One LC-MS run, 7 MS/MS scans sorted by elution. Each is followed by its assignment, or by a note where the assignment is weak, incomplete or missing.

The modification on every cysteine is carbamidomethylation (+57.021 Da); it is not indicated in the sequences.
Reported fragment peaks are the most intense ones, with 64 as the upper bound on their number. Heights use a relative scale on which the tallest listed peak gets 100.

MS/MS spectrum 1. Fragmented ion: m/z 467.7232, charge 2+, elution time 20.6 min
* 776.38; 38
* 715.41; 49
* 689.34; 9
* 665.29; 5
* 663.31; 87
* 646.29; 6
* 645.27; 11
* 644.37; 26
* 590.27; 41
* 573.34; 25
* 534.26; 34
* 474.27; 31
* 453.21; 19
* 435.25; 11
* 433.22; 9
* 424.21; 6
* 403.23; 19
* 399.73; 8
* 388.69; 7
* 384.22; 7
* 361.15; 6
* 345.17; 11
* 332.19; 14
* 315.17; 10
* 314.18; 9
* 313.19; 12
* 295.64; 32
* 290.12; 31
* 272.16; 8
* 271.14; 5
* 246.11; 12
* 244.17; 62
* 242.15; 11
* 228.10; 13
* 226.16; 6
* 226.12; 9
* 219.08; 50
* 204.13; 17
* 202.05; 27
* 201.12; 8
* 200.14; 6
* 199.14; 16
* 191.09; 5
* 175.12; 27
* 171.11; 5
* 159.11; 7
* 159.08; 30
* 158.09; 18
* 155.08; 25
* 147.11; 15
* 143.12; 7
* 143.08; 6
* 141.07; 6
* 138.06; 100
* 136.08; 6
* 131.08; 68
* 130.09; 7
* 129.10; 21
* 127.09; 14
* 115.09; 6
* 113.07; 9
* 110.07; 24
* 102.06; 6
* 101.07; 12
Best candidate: SASVHYDR (high, 99%)
Monoisotopic mass: 933.4304 Da
Bond coverage: 6 of 7
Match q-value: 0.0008
Neutral mass: 933.432 Da
Order not fixed by the main ion series: Y6-D7
Fragment ions:
* 776.38; 38 "y6"
* 715.41; 49 "none"
* 689.34; 9 "y5"
* 665.29; 5 "none"
* 663.31; 87 "none"
* 646.29; 6 "none"
* 645.27; 11 "none"
* 644.37; 26 "none"
* 590.27; 41 "y4"
* 573.34; 25 "none"
* 534.26; 34 "none"
* 474.27; 31 "none"
* 453.21; 19 "y3"
* 435.25; 11 "none"
* 433.22; 9 "none"
* 424.21; 6 "y7^2+"
* 403.23; 19 "none"
* 399.73; 8 "none"
* 388.69; 7 "y6^2+"
* 384.22; 7 "none"
* 361.15; 6 "none"
* 345.17; 11 "none"
* 332.19; 14 "none"
* 315.17; 10 "none"
* 314.18; 9 "none"
* 313.19; 12 "none"
* 295.64; 32 "y4^2+"
* 290.12; 31 "none"
* 272.16; 8 "none"
* 271.14; 5 "none"
* 246.11; 12 "b3"
* 244.17; 62 "none"
* 242.15; 11 "none"
* 228.10; 13 "b3-18"
* 226.16; 6 "none"
* 226.12; 9 "none"
* 219.08; 50 "none"
* 204.13; 17 "none"
* 202.05; 27 "none"
* 201.12; 8 "none"
* 200.14; 6 "none"
* 199.14; 16 "none"
* 191.09; 5 "none"
* 175.12; 27 "y1"
* 171.11; 5 "none"
* 159.11; 7 "none"
* 159.08; 30 "b2"
* 158.09; 18 "y1-17"
* 155.08; 25 "none"
* 147.11; 15 "none"
* 143.12; 7 "none"
* 143.08; 6 "none"
* 141.07; 6 "b2-18"
* 138.06; 100 "none"
* 136.08; 6 "imm Y"
* 131.08; 68 "a2"
* 130.09; 7 "none"
* 129.10; 21 "none"
* 127.09; 14 "none"
* 115.09; 6 "none"
* 113.07; 9 "none"
* 110.07; 24 "imm H"
* 102.06; 6 "none"
* 101.07; 12 "none"
Likely co-fragmented peptide: AM(ox)AAVAAQGK (2+, m/z 467.25): 147.11 y1 | 204.13 y2 | 219.08 b2 | 290.12 b3 | 332.19 y3 | 361.15 b4 | 403.23 y4 | 474.27 y5 | 573.34 y6 | 644.37 y7 | 715.41 y8

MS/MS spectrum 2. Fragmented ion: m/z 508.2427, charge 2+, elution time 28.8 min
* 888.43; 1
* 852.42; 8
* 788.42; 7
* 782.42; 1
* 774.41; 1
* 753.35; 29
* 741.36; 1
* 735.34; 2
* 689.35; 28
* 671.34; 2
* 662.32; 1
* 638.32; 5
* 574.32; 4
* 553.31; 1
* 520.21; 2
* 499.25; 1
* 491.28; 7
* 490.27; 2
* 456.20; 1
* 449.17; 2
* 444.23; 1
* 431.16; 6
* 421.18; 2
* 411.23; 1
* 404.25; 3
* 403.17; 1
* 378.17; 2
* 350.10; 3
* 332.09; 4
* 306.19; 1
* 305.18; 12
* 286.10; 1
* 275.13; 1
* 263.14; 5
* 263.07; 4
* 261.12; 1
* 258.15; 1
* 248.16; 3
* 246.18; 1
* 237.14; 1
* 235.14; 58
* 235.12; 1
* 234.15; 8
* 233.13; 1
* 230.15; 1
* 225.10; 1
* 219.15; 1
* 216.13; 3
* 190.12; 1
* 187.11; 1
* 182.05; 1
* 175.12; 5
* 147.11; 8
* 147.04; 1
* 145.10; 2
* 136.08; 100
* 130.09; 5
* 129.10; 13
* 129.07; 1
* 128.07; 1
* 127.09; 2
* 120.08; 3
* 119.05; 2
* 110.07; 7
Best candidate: YVDM(ox)SVASK (high, 99%)
Monoisotopic mass: 1014.4692 Da
Bond coverage: 8 of 8
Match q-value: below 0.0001
Neutral mass: 1014.471 Da
Order not fixed by the main ion series: none
Fragment ions:
* 888.43; 1 "none"
* 852.42; 8 "y8"
* 788.42; 7 "y8-64"
* 782.42; 1 "none"
* 774.41; 1 "none"
* 753.35; 29 "y7"
* 741.36; 1 "none"
* 735.34; 2 "y7-18"
* 689.35; 28 "y7-64"
* 671.34; 2 "none"
* 662.32; 1 "none"
* 638.32; 5 "y6"
* 574.32; 4 "y6-64"
* 553.31; 1 "none"
* 520.21; 2 "none"
* 499.25; 1 "none"
* 491.28; 7 "y5"
* 490.27; 2 "none"
* 456.20; 1 "none"
* 449.17; 2 "VDM(ox)S internal"
* 444.23; 1 "none"
* 431.16; 6 "none"
* 421.18; 2 "none"
* 411.23; 1 "none"
* 404.25; 3 "y4"
* 403.17; 1 "none"
* 378.17; 2 "b3"
* 350.10; 3 "DM(ox)S internal"
* 332.09; 4 "DM(ox)S-18 internal"
* 306.19; 1 "none"
* 305.18; 12 "y3"
* 286.10; 1 "none"
* 275.13; 1 "none"
* 263.14; 5 "b2"
* 263.07; 4 "DM(ox) internal"
* 261.12; 1 "none"
* 258.15; 1 "SVA internal"
* 248.16; 3 "none"
* 246.18; 1 "none"
* 237.14; 1 "none"
* 235.14; 58 "a2"
* 235.12; 1 "none"
* 234.15; 8 "y2"
* 233.13; 1 "none"
* 230.15; 1 "none"
* 225.10; 1 "none"
* 219.15; 1 "none"
* 216.13; 3 "y2-18"
* 190.12; 1 "none"
* 187.11; 1 "SV internal"
* 182.05; 1 "none"
* 175.12; 5 "none"
* 147.11; 8 "y1"
* 147.04; 1 "none"
* 145.10; 2 "none"
* 136.08; 100 "imm Y"
* 130.09; 5 "y1-17"
* 129.10; 13 "y1-18"
* 129.07; 1 "none"
* 128.07; 1 "none"
* 127.09; 2 "none"
* 120.08; 3 "none"
* 119.05; 2 "none"
* 110.07; 7 "none"

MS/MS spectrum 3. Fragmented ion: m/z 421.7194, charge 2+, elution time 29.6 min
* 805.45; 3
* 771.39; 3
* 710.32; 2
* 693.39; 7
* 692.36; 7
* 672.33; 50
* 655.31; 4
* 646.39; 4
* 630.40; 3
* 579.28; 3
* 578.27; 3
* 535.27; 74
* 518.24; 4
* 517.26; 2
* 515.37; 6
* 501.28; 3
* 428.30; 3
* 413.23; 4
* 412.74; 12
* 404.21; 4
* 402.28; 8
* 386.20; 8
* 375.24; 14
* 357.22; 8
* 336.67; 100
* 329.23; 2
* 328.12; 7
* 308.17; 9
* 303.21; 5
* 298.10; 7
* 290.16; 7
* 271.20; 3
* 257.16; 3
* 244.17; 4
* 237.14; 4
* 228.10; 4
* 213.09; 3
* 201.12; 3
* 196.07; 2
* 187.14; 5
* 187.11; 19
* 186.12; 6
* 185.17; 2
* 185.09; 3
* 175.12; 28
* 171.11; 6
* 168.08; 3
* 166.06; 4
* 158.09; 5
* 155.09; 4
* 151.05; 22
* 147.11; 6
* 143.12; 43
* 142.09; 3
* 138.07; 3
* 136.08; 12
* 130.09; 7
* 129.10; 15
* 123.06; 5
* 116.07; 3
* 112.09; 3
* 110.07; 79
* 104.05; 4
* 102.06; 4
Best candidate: HCISAVR (low, 60%); else something else (low, 40%)
Neutral mass: 841.424 Da
Fragment ions:
* 805.45; 3 "none"
* 771.39; 3 "none"
* 710.32; 2 "none"
* 693.39; 7 "none"
* 692.36; 7 "none"
* 672.33; 50 "none"
* 655.31; 4 "none"
* 646.39; 4 "none"
* 630.40; 3 "none"
* 579.28; 3 "none"
* 578.27; 3 "none"
* 535.27; 74 "none"
* 518.24; 4 "none"
* 517.26; 2 "none"
* 515.37; 6 "none"
* 501.28; 3 "none"
* 428.30; 3 "none"
* 413.23; 4 "none"
* 412.74; 12 "none"
* 404.21; 4 "none"
* 402.28; 8 "none"
* 386.20; 8 "none"
* 375.24; 14 "none"
* 357.22; 8 "none"
* 336.67; 100 "none"
* 329.23; 2 "none"
* 328.12; 7 "none"
* 308.17; 9 "none"
* 303.21; 5 "none"
* 298.10; 7 "b2"
* 290.16; 7 "none"
* 271.20; 3 "none"
* 257.16; 3 "y2-17"
* 244.17; 4 "none"
* 237.14; 4 "none"
* 228.10; 4 "none"
* 213.09; 3 "none"
* 201.12; 3 "none"
* 196.07; 2 "none"
* 187.14; 5 "none"
* 187.11; 19 "none"
* 186.12; 6 "none"
* 185.17; 2 "none"
* 185.09; 3 "none"
* 175.12; 28 "y1"
* 171.11; 6 "none"
* 168.08; 3 "none"
* 166.06; 4 "none"
* 158.09; 5 "y1-17"
* 155.09; 4 "none"
* 151.05; 22 "none"
* 147.11; 6 "none"
* 143.12; 43 "none"
* 142.09; 3 "none"
* 138.07; 3 "none"
* 136.08; 12 "none"
* 130.09; 7 "none"
* 129.10; 15 "none"
* 123.06; 5 "none"
* 116.07; 3 "none"
* 112.09; 3 "imm R-17"
* 110.07; 79 "imm H"
* 104.05; 4 "none"
* 102.06; 4 "none"

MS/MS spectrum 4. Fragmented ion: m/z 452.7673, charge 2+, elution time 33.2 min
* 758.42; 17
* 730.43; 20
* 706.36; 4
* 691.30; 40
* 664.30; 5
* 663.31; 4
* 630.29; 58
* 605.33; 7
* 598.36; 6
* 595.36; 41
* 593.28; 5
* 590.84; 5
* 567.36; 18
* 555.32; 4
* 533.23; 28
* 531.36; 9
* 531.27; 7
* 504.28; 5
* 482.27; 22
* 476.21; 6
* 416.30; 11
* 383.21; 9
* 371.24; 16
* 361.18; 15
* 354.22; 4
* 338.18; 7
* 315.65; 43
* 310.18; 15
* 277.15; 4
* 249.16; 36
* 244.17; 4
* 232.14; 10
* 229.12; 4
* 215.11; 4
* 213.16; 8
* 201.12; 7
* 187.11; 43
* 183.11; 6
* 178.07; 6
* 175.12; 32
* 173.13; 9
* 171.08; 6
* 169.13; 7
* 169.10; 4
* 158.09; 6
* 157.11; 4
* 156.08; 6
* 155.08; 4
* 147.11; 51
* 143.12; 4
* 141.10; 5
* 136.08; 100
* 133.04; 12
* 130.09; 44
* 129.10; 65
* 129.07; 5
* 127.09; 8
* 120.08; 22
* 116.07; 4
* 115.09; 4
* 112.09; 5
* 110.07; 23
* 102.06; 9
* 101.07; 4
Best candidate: RPEVLYK (fairly high, 90%)
Monoisotopic mass: 903.5178 Da
Bond coverage: 4 of 6
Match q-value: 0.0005
Neutral mass: 903.520 Da
Order not fixed by the main ion series: R1-E3
Fragment ions:
* 758.42; 17 "b6"
* 730.43; 20 "a6"
* 706.36; 4 "none"
* 691.30; 40 "none"
* 664.30; 5 "none"
* 663.31; 4 "none"
* 630.29; 58 "none"
* 605.33; 7 "none"
* 598.36; 6 "none"
* 595.36; 41 "b5"
* 593.28; 5 "none"
* 590.84; 5 "none"
* 567.36; 18 "a5"
* 555.32; 4 "none"
* 533.23; 28 "none"
* 531.36; 9 "none"
* 531.27; 7 "none"
* 504.28; 5 "none"
* 482.27; 22 "b4"
* 476.21; 6 "none"
* 416.30; 11 "none"
* 383.21; 9 "b3"
* 371.24; 16 "none"
* 361.18; 15 "none"
* 354.22; 4 "none"
* 338.18; 7 "none"
* 315.65; 43 "none"
* 310.18; 15 "y2"
* 277.15; 4 "none"
* 249.16; 36 "none"
* 244.17; 4 "none"
* 232.14; 10 "none"
* 229.12; 4 "none"
* 215.11; 4 "none"
* 213.16; 8 "none"
* 201.12; 7 "none"
* 187.11; 43 "none"
* 183.11; 6 "none"
* 178.07; 6 "none"
* 175.12; 32 "none"
* 173.13; 9 "none"
* 171.08; 6 "none"
* 169.13; 7 "none"
* 169.10; 4 "none"
* 158.09; 6 "none"
* 157.11; 4 "none"
* 156.08; 6 "none"
* 155.08; 4 "none"
* 147.11; 51 "y1"
* 143.12; 4 "none"
* 141.10; 5 "none"
* 136.08; 100 "imm Y"
* 133.04; 12 "none"
* 130.09; 44 "y1-17"
* 129.10; 65 "y1-18"
* 129.07; 5 "none"
* 127.09; 8 "none"
* 120.08; 22 "none"
* 116.07; 4 "none"
* 115.09; 4 "none"
* 112.09; 5 "imm R-17"
* 110.07; 23 "none"
* 102.06; 9 "imm E"
* 101.07; 4 "none"

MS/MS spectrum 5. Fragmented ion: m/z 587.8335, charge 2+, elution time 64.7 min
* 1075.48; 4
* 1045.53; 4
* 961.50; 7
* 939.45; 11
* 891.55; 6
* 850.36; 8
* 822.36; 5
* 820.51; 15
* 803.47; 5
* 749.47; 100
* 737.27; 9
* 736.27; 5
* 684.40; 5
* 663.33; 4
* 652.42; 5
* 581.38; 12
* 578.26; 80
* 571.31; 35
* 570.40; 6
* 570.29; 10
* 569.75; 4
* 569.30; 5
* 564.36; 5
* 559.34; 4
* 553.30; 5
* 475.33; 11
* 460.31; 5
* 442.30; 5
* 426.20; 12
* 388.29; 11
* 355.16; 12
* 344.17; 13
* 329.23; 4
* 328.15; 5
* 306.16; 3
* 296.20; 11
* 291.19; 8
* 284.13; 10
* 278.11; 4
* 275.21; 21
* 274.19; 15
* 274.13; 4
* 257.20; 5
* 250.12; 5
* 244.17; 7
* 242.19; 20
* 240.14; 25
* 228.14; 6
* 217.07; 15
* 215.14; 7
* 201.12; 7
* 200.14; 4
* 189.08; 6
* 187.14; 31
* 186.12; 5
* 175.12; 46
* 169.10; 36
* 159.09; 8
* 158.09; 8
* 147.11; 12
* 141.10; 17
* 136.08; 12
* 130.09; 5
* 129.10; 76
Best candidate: ADPAAPAPPVLR (high, 99%)
Monoisotopic mass: 1173.6506 Da
Bond coverage: 6 of 11
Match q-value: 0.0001
Neutral mass: 1173.652 Da
Order not fixed by the main ion series: A1-P3, P8-L11
Fragment ions:
* 1075.48; 4 "none"
* 1045.53; 4 "none"
* 961.50; 7 "none"
* 939.45; 11 "none"
* 891.55; 6 "y9"
* 850.36; 8 "none"
* 822.36; 5 "none"
* 820.51; 15 "y8"
* 803.47; 5 "none"
* 749.47; 100 "y7"
* 737.27; 9 "none"
* 736.27; 5 "none"
* 684.40; 5 "none"
* 663.33; 4 "none"
* 652.42; 5 "y6"
* 581.38; 12 "y5"
* 578.26; 80 "none"
* 571.31; 35 "none"
* 570.40; 6 "none"
* 570.29; 10 "none"
* 569.75; 4 "none"
* 569.30; 5 "none"
* 564.36; 5 "y5-17"
* 559.34; 4 "none"
* 553.30; 5 "none"
* 475.33; 11 "none"
* 460.31; 5 "none"
* 442.30; 5 "none"
* 426.20; 12 "b5"
* 388.29; 11 "none"
* 355.16; 12 "b4"
* 344.17; 13 "none"
* 329.23; 4 "none"
* 328.15; 5 "none"
* 306.16; 3 "none"
* 296.20; 11 "none"
* 291.19; 8 "none"
* 284.13; 10 "b3"
* 278.11; 4 "none"
* 275.21; 21 "none"
* 274.19; 15 "none"
* 274.13; 4 "none"
* 257.20; 5 "none"
* 250.12; 5 "none"
* 244.17; 7 "none"
* 242.19; 20 "none"
* 240.14; 25 "PAA internal"
* 228.14; 6 "none"
* 217.07; 15 "none"
* 215.14; 7 "none"
* 201.12; 7 "none"
* 200.14; 4 "none"
* 189.08; 6 "none"
* 187.14; 31 "none"
* 186.12; 5 "none"
* 175.12; 46 "y1"
* 169.10; 36 "none"
* 159.09; 8 "none"
* 158.09; 8 "y1-17"
* 147.11; 12 "none"
* 141.10; 17 "none"
* 136.08; 12 "none"
* 130.09; 5 "none"
* 129.10; 76 "none"

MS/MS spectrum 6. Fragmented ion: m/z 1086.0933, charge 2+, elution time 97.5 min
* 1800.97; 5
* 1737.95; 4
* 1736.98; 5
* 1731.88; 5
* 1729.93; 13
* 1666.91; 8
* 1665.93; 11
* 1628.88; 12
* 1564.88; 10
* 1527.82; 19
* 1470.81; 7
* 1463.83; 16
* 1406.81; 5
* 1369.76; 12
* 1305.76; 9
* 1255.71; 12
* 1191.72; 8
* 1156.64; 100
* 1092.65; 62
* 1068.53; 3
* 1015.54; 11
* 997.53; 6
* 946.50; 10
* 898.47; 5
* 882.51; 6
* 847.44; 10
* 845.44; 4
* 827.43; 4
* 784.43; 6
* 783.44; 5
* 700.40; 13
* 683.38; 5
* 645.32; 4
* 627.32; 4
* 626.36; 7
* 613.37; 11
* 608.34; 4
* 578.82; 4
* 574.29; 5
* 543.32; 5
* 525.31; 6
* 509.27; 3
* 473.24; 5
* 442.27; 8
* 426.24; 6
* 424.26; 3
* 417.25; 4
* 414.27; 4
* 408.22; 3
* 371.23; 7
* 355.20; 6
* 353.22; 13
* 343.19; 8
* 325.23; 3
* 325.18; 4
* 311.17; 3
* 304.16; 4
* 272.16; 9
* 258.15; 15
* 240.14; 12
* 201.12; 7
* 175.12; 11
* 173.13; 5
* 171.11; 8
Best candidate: AVSLATTGTNVPIVM(ox)SPVLER (high, 99%)
Monoisotopic mass: 2170.1668 Da
Bond coverage: 17 of 20
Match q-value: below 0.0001
Neutral mass: 2170.172 Da
Order not fixed by the main ion series: A1-V2, P12-I13, P17-V18
Fragment ions:
* 1800.97; 5 "y17"
* 1737.95; 4 "none"
* 1736.98; 5 "none"
* 1731.88; 5 "none"
* 1729.93; 13 "y16"
* 1666.91; 8 "none"
* 1665.93; 11 "y16-64"
* 1628.88; 12 "y15"
* 1564.88; 10 "y15-64"
* 1527.82; 19 "y14"
* 1470.81; 7 "y13"
* 1463.83; 16 "y14-64"
* 1406.81; 5 "y13-64"
* 1369.76; 12 "y12"
* 1305.76; 9 "y12-64"
* 1255.71; 12 "y11"
* 1191.72; 8 "y11-64"
* 1156.64; 100 "y10"
* 1092.65; 62 "y10-64"
* 1068.53; 3 "none"
* 1015.54; 11 "b11"
* 997.53; 6 "b11-18"
* 946.50; 10 "y8"
* 898.47; 5 "b10-18"
* 882.51; 6 "y8-64"
* 847.44; 10 "y7"
* 845.44; 4 "none"
* 827.43; 4 "none"
* 784.43; 6 "b9-18"
* 783.44; 5 "y7-64"
* 700.40; 13 "y6"
* 683.38; 5 "b8-18"
* 645.32; 4 "none"
* 627.32; 4 "none"
* 626.36; 7 "b7-18"
* 613.37; 11 "y5"
* 608.34; 4 "none"
* 578.82; 4 "y10^2+"
* 574.29; 5 "none"
* 543.32; 5 "b6"
* 525.31; 6 "b6-18"
* 509.27; 3 "none"
* 473.24; 5 "none"
* 442.27; 8 "b5"
* 426.24; 6 "none"
* 424.26; 3 "b5-18"
* 417.25; 4 "y3"
* 414.27; 4 "a5"
* 408.22; 3 "none"
* 371.23; 7 "b4"
* 355.20; 6 "none"
* 353.22; 13 "b4-18"
* 343.19; 8 "none"
* 325.23; 3 "none"
* 325.18; 4 "none"
* 311.17; 3 "NVP internal"
* 304.16; 4 "y2"
* 272.16; 9 "SLA internal"
* 258.15; 15 "b3"
* 240.14; 12 "b3-18"
* 201.12; 7 "SL internal"
* 175.12; 11 "y1"
* 173.13; 5 "SL-28 internal"
* 171.11; 8 "b2"

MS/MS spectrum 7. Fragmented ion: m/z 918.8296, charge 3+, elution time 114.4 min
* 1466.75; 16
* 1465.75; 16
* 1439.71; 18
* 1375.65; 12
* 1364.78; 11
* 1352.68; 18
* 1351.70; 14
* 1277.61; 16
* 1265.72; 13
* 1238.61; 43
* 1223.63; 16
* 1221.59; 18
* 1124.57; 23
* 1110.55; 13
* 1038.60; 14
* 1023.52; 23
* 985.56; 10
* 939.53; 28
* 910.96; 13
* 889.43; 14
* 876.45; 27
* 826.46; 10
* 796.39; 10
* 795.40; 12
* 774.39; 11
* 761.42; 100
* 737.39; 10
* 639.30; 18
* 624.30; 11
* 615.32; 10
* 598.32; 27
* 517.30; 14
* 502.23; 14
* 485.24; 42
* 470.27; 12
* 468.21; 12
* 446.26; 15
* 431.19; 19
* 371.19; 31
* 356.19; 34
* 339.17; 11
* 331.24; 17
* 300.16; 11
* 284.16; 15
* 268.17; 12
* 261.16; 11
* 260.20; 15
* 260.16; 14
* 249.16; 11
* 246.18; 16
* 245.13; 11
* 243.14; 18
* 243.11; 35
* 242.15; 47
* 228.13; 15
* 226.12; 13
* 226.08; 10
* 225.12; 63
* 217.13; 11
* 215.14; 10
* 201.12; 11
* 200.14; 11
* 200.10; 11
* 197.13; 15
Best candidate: ATLGEADKEYQAIVNLVHQVESIVK (fairly high, 90%)
Monoisotopic mass: 2753.4600 Da
Bond coverage: 6 of 24
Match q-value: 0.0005
Neutral mass: 2753.467 Da
Order not fixed by the main ion series: A1-A12, N15-L16, H18-I23, V24-K25
Fragment ions:
* 1466.75; 16 "none"
* 1465.75; 16 "none"
* 1439.71; 18 "none"
* 1375.65; 12 "none"
* 1364.78; 11 "y12"
* 1352.68; 18 "none"
* 1351.70; 14 "none"
* 1277.61; 16 "b12"
* 1265.72; 13 "y11"
* 1238.61; 43 "none"
* 1223.63; 16 "none"
* 1221.59; 18 "none"
* 1124.57; 23 "none"
* 1110.55; 13 "none"
* 1038.60; 14 "y9"
* 1023.52; 23 "none"
* 985.56; 10 "none"
* 939.53; 28 "y8"
* 910.96; 13 "none"
* 889.43; 14 "none"
* 876.45; 27 "none"
* 826.46; 10 "none"
* 796.39; 10 "none"
* 795.40; 12 "none"
* 774.39; 11 "none"
* 761.42; 100 "none"
* 737.39; 10 "none"
* 639.30; 18 "b12^2+"
* 624.30; 11 "none"
* 615.32; 10 "none"
* 598.32; 27 "none"
* 517.30; 14 "none"
* 502.23; 14 "none"
* 485.24; 42 "none"
* 470.27; 12 "y8^2+"
* 468.21; 12 "none"
* 446.26; 15 "none"
* 431.19; 19 "none"
* 371.19; 31 "none"
* 356.19; 34 "none"
* 339.17; 11 "none"
* 331.24; 17 "none"
* 300.16; 11 "none"
* 284.16; 15 "none"
* 268.17; 12 "b3-18"
* 261.16; 11 "none"
* 260.20; 15 "none"
* 260.16; 14 "none"
* 249.16; 11 "none"
* 246.18; 16 "y2"
* 245.13; 11 "none"
* 243.14; 18 "none"
* 243.11; 35 "none"
* 242.15; 47 "none"
* 228.13; 15 "none"
* 226.12; 13 "none"
* 226.08; 10 "none"
* 225.12; 63 "none"
* 217.13; 11 "none"
* 215.14; 10 "y4-17^2+"
* 201.12; 11 "none"
* 200.14; 11 "none"
* 200.10; 11 "none"
* 197.13; 15 "none"

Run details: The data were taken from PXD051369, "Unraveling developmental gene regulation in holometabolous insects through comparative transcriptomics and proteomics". In terms of species, the sample is from Bombyx mori. Sample details: material: whole animal; time: pupa, day 3 post-pupation; stage: pupa. Cleavage enzyme: trypsin. Instrument: Orbitrap Exploris 480, HCD.